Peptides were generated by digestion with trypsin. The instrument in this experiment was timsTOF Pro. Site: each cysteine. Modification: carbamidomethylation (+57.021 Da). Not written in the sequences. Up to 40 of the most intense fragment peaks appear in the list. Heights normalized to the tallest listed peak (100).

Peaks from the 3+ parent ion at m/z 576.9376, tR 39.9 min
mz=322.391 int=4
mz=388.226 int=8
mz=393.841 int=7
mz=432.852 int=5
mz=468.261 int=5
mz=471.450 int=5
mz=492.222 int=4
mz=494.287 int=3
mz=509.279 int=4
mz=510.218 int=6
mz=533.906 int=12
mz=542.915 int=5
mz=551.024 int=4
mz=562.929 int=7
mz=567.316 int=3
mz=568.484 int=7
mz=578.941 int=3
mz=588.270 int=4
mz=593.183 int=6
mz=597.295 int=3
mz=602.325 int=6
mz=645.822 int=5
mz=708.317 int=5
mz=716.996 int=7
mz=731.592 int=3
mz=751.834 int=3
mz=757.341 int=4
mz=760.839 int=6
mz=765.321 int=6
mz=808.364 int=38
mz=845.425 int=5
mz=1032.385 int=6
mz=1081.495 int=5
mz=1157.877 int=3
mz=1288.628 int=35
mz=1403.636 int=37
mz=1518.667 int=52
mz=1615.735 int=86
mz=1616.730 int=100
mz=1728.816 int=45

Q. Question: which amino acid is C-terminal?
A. Arginine (R).

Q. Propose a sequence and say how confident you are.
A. LPDDIRPCCDVVNR
Chance of being right: 0.99

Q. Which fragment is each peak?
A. y3 at 388.226 | y5 at 602.325 | y8²⁺ at 510.218 | y9²⁺ at 588.270 | y10 at 1288.628 | y11 at 1403.636 | y12 at 1518.667 | y13 at 1615.735 | y13²⁺ at 808.364 | internal-PDDIR at 597.295 | y13 isotope at 1616.730

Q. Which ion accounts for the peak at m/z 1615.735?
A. Peak m/z 1615.735 -> y13: the last 13 residues (PDDIRPCCDVVNR), charge 1+.